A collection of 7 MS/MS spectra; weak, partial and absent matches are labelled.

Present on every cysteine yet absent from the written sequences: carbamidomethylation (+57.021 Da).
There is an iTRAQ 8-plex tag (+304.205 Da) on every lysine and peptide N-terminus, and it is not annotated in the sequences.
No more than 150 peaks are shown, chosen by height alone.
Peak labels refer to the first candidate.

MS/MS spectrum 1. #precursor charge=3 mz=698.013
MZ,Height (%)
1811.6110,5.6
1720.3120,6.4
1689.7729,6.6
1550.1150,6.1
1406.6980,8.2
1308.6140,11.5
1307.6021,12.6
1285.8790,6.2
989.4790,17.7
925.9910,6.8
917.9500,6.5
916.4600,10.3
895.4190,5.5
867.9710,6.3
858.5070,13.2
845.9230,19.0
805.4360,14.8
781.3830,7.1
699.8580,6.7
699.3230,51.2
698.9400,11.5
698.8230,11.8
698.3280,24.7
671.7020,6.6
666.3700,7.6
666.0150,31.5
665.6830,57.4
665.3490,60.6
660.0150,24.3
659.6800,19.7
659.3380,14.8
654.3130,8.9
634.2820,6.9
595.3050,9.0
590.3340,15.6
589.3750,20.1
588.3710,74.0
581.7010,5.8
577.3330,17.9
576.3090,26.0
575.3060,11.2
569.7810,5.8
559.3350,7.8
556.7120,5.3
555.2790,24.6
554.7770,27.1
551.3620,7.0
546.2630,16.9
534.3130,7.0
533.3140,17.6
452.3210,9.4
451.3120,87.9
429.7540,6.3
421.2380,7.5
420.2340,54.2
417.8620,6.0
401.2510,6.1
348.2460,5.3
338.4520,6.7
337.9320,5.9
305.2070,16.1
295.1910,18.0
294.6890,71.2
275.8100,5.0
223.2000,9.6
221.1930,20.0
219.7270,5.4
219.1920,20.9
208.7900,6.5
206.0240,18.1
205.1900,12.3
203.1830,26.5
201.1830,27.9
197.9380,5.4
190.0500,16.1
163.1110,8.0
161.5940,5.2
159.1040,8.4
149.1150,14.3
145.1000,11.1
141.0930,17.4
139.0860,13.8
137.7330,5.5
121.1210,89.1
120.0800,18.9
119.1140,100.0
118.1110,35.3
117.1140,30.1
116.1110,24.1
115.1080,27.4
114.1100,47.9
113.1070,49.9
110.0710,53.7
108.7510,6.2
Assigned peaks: 451.3120 [y1], 588.3710 [y2], 294.6890 [y2++], 401.2510 [y4++], 858.5070 [y5], 429.7540 [y5++], 420.2340 [b1], 533.3140 [b2], 590.3340 [b3], 805.4360 [b5], 595.3050 [y8-H3PO4++], 989.4790 [b7-H3PO4], 1307.6021 [b10-H3PO4], 1406.6980 [b11-H3PO4], 665.3490 [precursor-H3PO4+++], 110.0710 [imm. H], 305.2070 [whole tag], 113.1070 [reporter], 114.1100 [reporter], 115.1080 [reporter], 116.1110 [reporter], 117.1140 [reporter], 118.1110 [reporter], 119.1140 [reporter], 121.1210 [reporter], 295.1910 [y2++ isotope], 421.2380 [b1 isotope], 534.3130 [b2 isotope], 589.3750 [y2 isotope], 665.6830 [precursor-H3PO4+++ isotope], 666.0150 [precursor-H3PO4+++ 2nd isotope], 1308.6140 [b10-H3PO4 isotope]
Top hit: DLGTNDS[Phospho]FGNVHK
Match probability: 95%
Monoisotopic mass: 2091.0248 Da
Bonds covered: 8 of 12
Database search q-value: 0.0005
Observed mass: 2091.017 Da

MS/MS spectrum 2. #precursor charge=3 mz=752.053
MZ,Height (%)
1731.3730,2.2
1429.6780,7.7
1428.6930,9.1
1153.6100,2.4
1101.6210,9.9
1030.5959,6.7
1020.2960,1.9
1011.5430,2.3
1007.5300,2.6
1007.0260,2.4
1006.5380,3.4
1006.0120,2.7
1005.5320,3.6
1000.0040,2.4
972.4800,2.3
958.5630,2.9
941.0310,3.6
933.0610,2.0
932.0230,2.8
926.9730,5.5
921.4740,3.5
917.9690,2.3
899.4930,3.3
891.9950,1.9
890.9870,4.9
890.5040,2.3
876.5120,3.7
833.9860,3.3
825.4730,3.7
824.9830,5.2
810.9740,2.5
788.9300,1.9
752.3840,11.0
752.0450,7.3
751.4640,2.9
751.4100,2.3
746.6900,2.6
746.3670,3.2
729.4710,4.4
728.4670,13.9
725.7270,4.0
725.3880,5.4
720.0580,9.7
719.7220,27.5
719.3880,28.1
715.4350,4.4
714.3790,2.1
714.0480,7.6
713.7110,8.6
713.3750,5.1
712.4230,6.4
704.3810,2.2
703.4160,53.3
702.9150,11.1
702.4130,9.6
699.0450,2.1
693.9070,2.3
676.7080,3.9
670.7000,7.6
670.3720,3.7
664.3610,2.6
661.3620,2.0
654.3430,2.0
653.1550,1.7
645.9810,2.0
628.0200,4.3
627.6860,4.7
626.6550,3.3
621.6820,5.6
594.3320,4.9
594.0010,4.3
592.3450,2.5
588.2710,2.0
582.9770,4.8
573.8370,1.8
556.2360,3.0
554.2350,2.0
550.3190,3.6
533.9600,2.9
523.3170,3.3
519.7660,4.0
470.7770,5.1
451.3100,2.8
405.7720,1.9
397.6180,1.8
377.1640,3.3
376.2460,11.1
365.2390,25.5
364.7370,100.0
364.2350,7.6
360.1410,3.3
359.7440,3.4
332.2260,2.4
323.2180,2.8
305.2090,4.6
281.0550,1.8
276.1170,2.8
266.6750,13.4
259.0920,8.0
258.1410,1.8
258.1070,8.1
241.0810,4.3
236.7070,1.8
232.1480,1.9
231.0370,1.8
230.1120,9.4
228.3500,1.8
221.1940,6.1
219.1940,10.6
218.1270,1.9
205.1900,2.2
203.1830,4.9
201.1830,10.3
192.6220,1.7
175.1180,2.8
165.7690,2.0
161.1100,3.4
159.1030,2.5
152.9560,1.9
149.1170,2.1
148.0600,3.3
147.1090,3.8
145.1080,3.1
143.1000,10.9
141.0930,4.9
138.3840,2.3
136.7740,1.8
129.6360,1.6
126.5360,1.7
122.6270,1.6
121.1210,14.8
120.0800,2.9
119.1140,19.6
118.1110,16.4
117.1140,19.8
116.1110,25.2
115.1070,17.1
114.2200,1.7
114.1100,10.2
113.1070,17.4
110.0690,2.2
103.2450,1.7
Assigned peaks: 148.0600 [y1], 276.1170 [y2], 377.1640 [y3], 1428.6930 [y9], 376.2460 [b1], 266.6750 [b2++], 323.2180 [b3++], 519.7660 [b6++], 258.1070 [y2-H2O], 259.0920 [y2-NH3], 360.1410 [y3-NH3], 728.4670 [b4-H3PO4], 364.7370 [b4-H3PO4++], 470.7770 [b6-H3PO4++], 824.9830 [b9-H3PO4++], 890.5040 [b10-H3PO4++], 941.0310 [b11-H3PO4++], 719.3880 [precursor-H3PO4+++], 746.3670 [precursor-NH3+++], 752.0450 [precursor+++], 305.2090 [whole tag], 113.1070 [reporter], 114.1100 [reporter], 115.1070 [reporter], 116.1110 [reporter], 117.1140 [reporter], 118.1110 [reporter], 119.1140 [reporter], 121.1210 [reporter], 365.2390 [b4-H3PO4++ isotope], 719.7220 [precursor-H3PO4+++ isotope], 720.0580 [precursor-H3PO4+++ 2nd isotope], 729.4710 [b4-H3PO4 isotope], 752.3840 [precursor+++ isotope]
Top hit: ARLT[Phospho]PDKEFMTQE
Match probability: 99%
Monoisotopic mass: 2253.1326 Da
Bonds covered: 8 of 12
Observed mass: 2253.137 Da

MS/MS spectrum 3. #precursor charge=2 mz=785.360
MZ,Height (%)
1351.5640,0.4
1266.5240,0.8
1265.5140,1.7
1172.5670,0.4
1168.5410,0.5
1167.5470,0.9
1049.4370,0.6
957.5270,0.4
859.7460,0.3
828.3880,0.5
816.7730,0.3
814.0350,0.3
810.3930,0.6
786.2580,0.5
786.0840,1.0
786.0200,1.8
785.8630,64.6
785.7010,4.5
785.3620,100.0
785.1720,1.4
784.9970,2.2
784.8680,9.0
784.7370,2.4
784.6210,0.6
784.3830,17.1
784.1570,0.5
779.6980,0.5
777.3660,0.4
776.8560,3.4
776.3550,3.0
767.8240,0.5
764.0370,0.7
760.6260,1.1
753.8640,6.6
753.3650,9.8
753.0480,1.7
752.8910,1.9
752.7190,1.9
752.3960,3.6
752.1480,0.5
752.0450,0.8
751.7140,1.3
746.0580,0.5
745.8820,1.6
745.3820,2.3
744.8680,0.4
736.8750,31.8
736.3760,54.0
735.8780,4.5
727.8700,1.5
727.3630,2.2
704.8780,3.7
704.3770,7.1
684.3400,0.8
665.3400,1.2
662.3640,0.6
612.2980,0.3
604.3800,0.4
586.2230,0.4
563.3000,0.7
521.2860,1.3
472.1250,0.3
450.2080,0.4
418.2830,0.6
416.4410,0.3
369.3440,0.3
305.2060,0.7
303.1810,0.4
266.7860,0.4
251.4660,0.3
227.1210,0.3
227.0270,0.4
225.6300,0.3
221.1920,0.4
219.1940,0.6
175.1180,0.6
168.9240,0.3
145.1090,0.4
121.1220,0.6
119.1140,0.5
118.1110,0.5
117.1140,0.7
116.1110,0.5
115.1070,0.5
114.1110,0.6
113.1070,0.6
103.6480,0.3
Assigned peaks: 175.1180 [y1], 303.1810 [y2], 450.2080 [y3], 563.3000 [y4], 662.3640 [y5], 1049.4370 [y8], 521.2860 [b2], 684.3400 [b3], 810.3930 [b5-H3PO4], 736.3760 [precursor-H3PO4++], 753.3650 [precursor-CH4SO++], 776.3550 [precursor-H2O++], 776.8560 [precursor-NH3++], 785.3620 [precursor++], 113.1070 [reporter], 114.1110 [reporter], 115.1070 [reporter], 116.1110 [reporter], 117.1140 [reporter], 118.1110 [reporter], 119.1140 [reporter], 121.1220 [reporter], 736.8750 [precursor-H3PO4++ isotope], 753.8640 [precursor-CH4SO++ isotope], 785.8630 [precursor++ isotope]
Top hit: SEYGS[Phospho]VLM[Oxidation]QR
Match probability: 98%
Monoisotopic mass: 1568.7213 Da
Bonds covered: 7 of 9
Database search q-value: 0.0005
Observed mass: 1568.705 Da

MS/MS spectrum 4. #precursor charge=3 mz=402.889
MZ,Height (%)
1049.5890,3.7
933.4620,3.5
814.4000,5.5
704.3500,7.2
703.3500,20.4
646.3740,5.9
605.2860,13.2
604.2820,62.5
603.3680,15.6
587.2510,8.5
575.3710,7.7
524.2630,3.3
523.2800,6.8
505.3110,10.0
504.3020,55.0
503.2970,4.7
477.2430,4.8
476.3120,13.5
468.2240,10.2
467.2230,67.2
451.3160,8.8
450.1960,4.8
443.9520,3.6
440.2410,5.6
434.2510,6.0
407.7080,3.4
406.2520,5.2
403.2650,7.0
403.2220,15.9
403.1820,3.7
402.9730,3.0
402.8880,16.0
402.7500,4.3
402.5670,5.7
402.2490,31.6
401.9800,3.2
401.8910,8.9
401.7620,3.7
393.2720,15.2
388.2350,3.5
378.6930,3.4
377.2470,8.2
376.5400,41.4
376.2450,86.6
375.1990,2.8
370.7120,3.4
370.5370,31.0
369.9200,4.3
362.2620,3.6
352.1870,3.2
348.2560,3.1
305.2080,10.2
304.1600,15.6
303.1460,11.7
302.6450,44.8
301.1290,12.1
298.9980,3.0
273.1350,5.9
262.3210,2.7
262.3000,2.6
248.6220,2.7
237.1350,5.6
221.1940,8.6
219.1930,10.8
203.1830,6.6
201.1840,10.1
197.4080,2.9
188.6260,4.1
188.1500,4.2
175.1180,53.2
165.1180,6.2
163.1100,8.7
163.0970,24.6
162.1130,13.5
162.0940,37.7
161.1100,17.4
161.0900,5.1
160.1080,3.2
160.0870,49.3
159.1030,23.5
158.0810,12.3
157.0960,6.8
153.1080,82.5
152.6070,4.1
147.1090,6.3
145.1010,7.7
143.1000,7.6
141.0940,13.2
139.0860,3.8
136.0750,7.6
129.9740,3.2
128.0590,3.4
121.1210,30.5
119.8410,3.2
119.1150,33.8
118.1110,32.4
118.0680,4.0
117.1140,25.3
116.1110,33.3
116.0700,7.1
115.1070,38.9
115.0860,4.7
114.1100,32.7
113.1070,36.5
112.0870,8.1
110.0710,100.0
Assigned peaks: 175.1180 [y1], 304.1600 [y2], 467.2230 [y3], 604.2820 [y4], 302.6450 [y4++], 703.3500 [y5], 376.2450 [b1], 504.3020 [b2], 603.3680 [b3], 450.1960 [y3-NH3], 587.2510 [y4-NH3], 348.2560 [a1], 476.3120 [a2], 575.3710 [a3], 402.8880 [precursor+++], 237.1350 [internal-VH], 273.1350 [internal-HY-CO], 301.1290 [internal-HY], 110.0710 [imm. H], 112.0870 [imm. R-NH3], 136.0750 [imm. Y], 113.1070 [reporter], 114.1100 [reporter], 115.1070 [reporter], 116.1110 [reporter], 117.1140 [reporter], 118.1110 [reporter], 119.1150 [reporter], 121.1210 [reporter], 303.1460 [y4++ isotope], 377.2470 [b1 isotope], 403.2220 [precursor+++ isotope], 468.2240 [y3 isotope], 605.2860 [y4 isotope], 704.3500 [y5 isotope]
Top hit: AQVHYER
Match probability: 99%
Monoisotopic mass: 1205.6460 Da
Bonds covered: 6 of 6
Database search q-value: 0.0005
Observed mass: 1205.645 Da

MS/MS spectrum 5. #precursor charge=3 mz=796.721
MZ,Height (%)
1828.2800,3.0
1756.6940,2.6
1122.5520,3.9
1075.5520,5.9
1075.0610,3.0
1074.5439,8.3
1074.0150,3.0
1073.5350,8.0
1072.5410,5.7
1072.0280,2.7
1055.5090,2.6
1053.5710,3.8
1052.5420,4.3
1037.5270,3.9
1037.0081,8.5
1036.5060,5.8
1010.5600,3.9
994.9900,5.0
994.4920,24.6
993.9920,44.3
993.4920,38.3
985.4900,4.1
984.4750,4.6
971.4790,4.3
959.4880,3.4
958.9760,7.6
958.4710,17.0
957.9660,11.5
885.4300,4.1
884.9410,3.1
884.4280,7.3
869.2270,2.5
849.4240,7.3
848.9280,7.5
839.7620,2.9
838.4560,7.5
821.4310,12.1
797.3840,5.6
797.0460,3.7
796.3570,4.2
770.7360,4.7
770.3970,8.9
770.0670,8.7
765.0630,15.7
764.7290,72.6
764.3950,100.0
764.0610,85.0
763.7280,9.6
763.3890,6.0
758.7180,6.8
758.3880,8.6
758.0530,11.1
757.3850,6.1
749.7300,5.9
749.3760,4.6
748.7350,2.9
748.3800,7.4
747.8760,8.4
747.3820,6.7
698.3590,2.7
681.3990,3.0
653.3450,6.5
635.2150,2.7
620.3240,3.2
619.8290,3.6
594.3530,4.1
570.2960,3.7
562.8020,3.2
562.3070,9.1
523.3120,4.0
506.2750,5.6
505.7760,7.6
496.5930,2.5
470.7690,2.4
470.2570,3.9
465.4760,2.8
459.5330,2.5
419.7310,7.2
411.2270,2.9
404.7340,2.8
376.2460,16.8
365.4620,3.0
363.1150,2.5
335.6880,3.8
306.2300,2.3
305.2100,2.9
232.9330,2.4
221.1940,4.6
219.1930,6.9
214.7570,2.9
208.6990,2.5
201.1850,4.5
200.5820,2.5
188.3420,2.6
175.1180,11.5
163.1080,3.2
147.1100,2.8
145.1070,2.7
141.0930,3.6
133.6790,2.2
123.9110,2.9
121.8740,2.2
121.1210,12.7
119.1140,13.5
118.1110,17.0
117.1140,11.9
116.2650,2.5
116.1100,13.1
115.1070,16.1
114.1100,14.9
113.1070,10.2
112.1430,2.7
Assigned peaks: 175.1180 [y1], 335.6880 [y5++], 838.4560 [y7], 419.7310 [y7++], 470.2570 [y8++], 1010.5600 [y9], 505.7760 [y9++], 570.2960 [y10++], 619.8290 [y11++], 376.2460 [b1], 523.3120 [b2], 594.3530 [b3], 653.3450 [y5-NH3], 821.4310 [y7-NH3], 411.2270 [y7-NH3++], 1122.5520 [y10-NH3], 848.9280 [y16-H3PO4++], 884.4280 [y17-H3PO4++], 957.9660 [y18-H3PO4++], 1052.5420 [b8-H3PO4], 764.0610 [precursor-H3PO4+++], 305.2100 [whole tag], 113.1070 [reporter], 114.1100 [reporter], 115.1070 [reporter], 116.1100 [reporter], 117.1140 [reporter], 118.1110 [reporter], 119.1140 [reporter], 121.1210 [reporter], 506.2750 [y9++ isotope], 764.3950 [precursor-H3PO4+++ isotope], 764.7290 [precursor-H3PO4+++ 2nd isotope], 765.0630 [precursor-H3PO4+++ 3rd isotope], 849.4240 [y16-H3PO4++ isotope], 958.4710 [y18-H3PO4++ isotope], 958.9760 [y18-H3PO4++ 2nd isotope]
Top hit: AFAS[Phospho]SSQSVEATPAPQNRR
Match probability: 35%
Close rivals: AFASS[Phospho]SQSVEATPAPQNRR, probability 25%; AFASSS[Phospho]QSVEATPAPQNRR, probability 25%; AFASSSQS[Phospho]VEATPAPQNRR, probability 10%
The doubt is over which residue is modified.
Observed mass: 2387.141 Da

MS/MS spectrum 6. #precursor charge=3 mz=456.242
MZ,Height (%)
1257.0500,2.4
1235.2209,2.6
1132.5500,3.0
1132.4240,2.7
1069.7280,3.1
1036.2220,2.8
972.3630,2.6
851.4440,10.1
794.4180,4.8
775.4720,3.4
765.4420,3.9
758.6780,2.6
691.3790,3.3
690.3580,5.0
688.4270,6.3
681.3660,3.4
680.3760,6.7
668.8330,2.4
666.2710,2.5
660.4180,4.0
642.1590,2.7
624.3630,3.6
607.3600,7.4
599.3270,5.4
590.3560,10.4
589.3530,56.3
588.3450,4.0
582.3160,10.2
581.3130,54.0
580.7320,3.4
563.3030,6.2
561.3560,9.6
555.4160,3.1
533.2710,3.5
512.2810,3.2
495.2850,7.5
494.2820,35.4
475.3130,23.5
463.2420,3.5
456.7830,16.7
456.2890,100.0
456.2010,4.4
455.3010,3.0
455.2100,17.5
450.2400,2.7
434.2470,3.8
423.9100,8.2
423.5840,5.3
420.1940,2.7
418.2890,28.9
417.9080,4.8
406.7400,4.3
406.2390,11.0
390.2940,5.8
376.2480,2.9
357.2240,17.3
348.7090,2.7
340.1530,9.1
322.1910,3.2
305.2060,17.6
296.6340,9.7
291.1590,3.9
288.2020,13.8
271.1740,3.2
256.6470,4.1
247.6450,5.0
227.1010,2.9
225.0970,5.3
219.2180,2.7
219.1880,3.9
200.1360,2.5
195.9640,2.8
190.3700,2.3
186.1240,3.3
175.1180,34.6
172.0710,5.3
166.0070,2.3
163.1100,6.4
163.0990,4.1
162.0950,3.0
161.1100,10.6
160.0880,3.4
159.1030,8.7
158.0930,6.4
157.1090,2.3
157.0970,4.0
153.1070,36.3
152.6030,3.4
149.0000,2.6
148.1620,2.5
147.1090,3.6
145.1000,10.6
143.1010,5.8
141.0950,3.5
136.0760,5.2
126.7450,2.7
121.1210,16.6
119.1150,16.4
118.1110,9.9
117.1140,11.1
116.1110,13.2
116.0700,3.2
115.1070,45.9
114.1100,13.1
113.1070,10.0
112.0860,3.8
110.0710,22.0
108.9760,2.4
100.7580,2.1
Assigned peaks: 175.1180 [y1], 288.2020 [y2], 296.6340 [y4++], 340.1530 [y5++], 418.2890 [b1], 475.3130 [b2], 589.3530 [b3], 688.4270 [b4], 775.4720 [b5], 157.1090 [y1-H2O], 158.0930 [y1-NH3], 271.1740 [y2-NH3], 357.2240 [y3-H3PO4], 494.2820 [y4-H3PO4], 247.6450 [y4-H3PO4++], 581.3130 [y5-H3PO4], 291.1590 [y5-H3PO4++], 680.3760 [y6-H3PO4], 794.4180 [y7-H3PO4], 851.4440 [y8-H3PO4], 390.2940 [a1], 561.3560 [a3], 423.5840 [precursor-H3PO4+++], 450.2400 [precursor-H2O+++], 172.0710 [internal-GN], 225.0970 [internal-SH], 110.0710 [imm. H], 112.0860 [imm. R-NH3], 113.1070 [reporter], 114.1100 [reporter], 115.1070 [reporter], 116.1110 [reporter], 117.1140 [reporter], 118.1110 [reporter], 119.1150 [reporter], 121.1210 [reporter], 495.2850 [y4-H3PO4 isotope], 582.3160 [y5-H3PO4 isotope], 590.3560 [b3 isotope]
Top hit: IGNVSHS[Phospho]LR
Match probability: 99%
Monoisotopic mass: 1365.7073 Da
Bonds covered: 7 of 8
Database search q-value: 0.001
Observed mass: 1365.704 Da

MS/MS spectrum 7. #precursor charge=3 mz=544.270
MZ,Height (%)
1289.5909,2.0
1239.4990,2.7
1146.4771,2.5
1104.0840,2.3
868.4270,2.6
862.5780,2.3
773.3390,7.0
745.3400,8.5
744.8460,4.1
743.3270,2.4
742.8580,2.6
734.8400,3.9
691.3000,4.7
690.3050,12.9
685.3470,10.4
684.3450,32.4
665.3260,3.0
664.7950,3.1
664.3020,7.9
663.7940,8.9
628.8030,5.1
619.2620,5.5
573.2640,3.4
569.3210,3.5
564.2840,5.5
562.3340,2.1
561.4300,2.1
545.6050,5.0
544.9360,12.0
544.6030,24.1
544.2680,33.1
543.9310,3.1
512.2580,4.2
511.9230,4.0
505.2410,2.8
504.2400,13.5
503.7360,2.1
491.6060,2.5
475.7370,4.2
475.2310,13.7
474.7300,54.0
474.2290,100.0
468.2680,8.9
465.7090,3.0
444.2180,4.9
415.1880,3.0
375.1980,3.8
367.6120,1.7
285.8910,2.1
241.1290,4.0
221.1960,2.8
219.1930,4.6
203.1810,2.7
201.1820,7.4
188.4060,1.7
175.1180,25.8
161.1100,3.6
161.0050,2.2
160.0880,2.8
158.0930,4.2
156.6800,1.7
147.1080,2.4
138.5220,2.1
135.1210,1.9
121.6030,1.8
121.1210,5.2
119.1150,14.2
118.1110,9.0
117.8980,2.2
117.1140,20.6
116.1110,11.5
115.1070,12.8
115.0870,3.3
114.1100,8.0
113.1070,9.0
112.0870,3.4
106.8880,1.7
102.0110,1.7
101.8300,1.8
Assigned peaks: 175.1180 [y1], 375.1980 [y3], 504.2400 [y4], 619.2620 [y5], 690.3050 [y6], 474.2290 [y8++], 468.2680 [b1], 569.3210 [b2], 684.3450 [b3], 564.2840 [b7++], 628.8030 [b8++], 158.0930 [y1-NH3], 415.1880 [y7-NH3++], 465.7090 [y8-NH3++], 573.2640 [y10-H2O++], 544.2680 [precursor+++], 444.2180 [internal-DTRA], 112.0870 [imm. R-NH3], 113.1070 [reporter], 114.1100 [reporter], 115.1070 [reporter], 116.1110 [reporter], 117.1140 [reporter], 118.1110 [reporter], 119.1150 [reporter], 121.1210 [reporter], 474.7300 [y8++ isotope], 475.2310 [y8++ 2nd isotope], 475.7370 [y8++ 3rd isotope], 505.2410 [y4 isotope], 544.6030 [precursor+++ isotope], 544.9360 [precursor+++ 2nd isotope], 685.3470 [b3 isotope]
Top hit: YTDTRADEAER
Match probability: 99%
Monoisotopic mass: 1629.7901 Da
Bonds covered: 8 of 10
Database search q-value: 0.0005
Observed mass: 1629.788 Da

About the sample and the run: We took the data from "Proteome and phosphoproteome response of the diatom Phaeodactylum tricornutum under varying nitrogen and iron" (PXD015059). Sample species: Phaeodactylum tricornutum. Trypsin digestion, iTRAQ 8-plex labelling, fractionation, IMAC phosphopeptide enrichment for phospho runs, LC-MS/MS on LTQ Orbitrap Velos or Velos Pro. Protease for the digest: trypsin. The instrument used was LTQ Orbitrap Velos.